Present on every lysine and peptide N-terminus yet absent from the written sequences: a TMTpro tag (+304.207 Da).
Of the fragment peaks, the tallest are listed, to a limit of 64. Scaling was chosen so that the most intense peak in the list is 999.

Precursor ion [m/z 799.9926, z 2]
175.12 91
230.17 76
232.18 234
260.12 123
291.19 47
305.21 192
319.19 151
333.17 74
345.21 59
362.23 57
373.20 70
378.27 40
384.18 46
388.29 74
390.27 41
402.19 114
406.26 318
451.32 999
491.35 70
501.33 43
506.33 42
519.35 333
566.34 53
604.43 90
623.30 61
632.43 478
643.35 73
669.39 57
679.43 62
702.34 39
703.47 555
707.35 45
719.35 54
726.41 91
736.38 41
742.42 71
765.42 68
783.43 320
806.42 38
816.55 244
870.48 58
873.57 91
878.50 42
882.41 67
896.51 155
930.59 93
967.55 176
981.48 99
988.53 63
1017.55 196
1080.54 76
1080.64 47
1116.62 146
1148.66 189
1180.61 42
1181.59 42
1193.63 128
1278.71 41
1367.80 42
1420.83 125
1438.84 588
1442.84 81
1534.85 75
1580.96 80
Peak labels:
y1: 451.32
b4: 703.47
b3: 632.43
b2: 519.35
y4: 783.43
b1: 406.26
b5: 816.55
intact tag: 305.21
b8: 1148.66
y6: 967.55
y5: 896.51
b7: 930.59
b6: 873.57
y3: 726.41
a3: 604.43
a2: 491.35
y4-H2O: 765.42
y2: 669.39
y7: 1080.64
b2-H2O: 501.33
a1: 378.27
Matches:
  TLLAIGGW(+31.99)K - probable
Modified residues: dioxidation on W8
Calculated monoisotopic mass: 1597.9689 Da
Error: +1.1 ppm
Matched intensity: 55%
Cleavages seen: 8 of 8
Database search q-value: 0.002
Order not shown by the fragments: none

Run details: The sample was sourced from Mus musculus. Experimental condition: strain: C57BL/6J; genotype: wild type; mixed in run: ages 6, 15, 24 and 30 months. Digestion was done with trypsin. The mass spectrometer used for acquisition was Orbitrap Fusion Lumos.